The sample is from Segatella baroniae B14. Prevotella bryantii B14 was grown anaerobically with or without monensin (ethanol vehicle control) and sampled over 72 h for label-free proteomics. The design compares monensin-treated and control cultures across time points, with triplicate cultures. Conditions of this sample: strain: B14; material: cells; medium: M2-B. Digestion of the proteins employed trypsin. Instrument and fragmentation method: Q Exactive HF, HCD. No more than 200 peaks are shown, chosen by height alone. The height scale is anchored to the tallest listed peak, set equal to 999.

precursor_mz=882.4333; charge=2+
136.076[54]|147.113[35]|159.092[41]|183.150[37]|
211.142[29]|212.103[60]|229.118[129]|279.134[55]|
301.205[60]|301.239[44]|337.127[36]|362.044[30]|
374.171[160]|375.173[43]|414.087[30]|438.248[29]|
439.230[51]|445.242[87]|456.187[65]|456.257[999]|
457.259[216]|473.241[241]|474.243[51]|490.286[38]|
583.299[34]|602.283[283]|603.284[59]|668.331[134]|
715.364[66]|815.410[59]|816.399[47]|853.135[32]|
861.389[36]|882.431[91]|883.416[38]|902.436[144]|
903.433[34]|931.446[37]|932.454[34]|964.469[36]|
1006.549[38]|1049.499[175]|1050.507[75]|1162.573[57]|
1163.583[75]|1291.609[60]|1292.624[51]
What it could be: {"(pyro)-QYVVELFSFPDPPSR": 0.99}
PTMs: cyclisation to pyroglutamate on the N-terminus; Formula: C84H118N18O24; Monoisotopic mass: 1762.8566 Da; Precursor mass error: -2.6 ppm; Share of listed intensity explained: 80%; Cleavages seen: 8 of 14; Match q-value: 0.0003; Source protein: Glyoxalase family protein (PBR_0445, D8DUG5); Position in protein: 53-67; Taxon: Segatella baroniae; Observed mass: 1762.852 Da; Order not fixed by the main ion series: Q1-V3, P10-D11, P12-R15
Matched peaks: y4 = 456.257; y6 = 668.331; y7 = 815.410; y8 = 902.436; y9 = 1049.499; y10 = 1162.573; y11 = 1291.609; b3 = 374.171; b4 = 473.241; b5 = 602.283; b6 = 715.364; y4-H2O = 438.248; y4-NH3 = 439.230; b8-H2O = 931.446; a4 = 445.242; prec^2 = 882.431; internal VE = 229.118; imm Y = 136.076; b3 13C = 375.173; y4 13C = 457.259; b4 13C = 474.243; b5 13C = 603.284; y8 13C = 903.433; b8-H2O 13C = 932.454; y9 13C = 1050.507; y10 13C = 1163.583